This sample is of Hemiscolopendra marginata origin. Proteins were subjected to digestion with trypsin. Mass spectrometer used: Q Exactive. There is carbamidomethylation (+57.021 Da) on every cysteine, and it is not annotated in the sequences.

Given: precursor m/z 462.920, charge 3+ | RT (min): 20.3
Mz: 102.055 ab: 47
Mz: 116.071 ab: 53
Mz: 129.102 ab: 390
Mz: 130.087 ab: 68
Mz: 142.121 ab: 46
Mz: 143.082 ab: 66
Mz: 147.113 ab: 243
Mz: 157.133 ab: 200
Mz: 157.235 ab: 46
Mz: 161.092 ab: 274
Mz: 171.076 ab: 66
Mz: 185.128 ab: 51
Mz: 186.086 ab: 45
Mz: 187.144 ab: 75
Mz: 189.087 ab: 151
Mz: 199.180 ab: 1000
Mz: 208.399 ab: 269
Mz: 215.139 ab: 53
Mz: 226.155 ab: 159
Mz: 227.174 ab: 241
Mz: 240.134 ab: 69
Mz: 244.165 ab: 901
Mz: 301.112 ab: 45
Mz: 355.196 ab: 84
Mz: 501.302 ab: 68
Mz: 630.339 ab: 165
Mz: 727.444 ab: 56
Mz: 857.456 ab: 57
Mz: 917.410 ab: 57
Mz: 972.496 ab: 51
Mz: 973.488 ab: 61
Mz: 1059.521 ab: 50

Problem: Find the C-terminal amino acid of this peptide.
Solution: Lysine [K].

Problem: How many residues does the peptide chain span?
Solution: The peptide has 12 residues.

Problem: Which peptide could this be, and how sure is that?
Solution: LLTSDNIEKEPK (99%)

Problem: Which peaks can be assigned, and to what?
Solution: 102.055 (immonium E), 129.102 (y1-18), 130.087 (y1-17), 147.113 (y1), 161.092 (int TS-28), 171.076 (int TS-18), 187.144 (int LT-28), 189.087 (int TS), 199.180 (a2), 215.139 (int LT), 226.155 (y2-18), 227.174 (b2), 244.165 (y2), 355.196 (y3-18), 501.302 (y4), 630.339 (y5), 857.456 (y7), 972.496 (y8), 1059.521 (y9)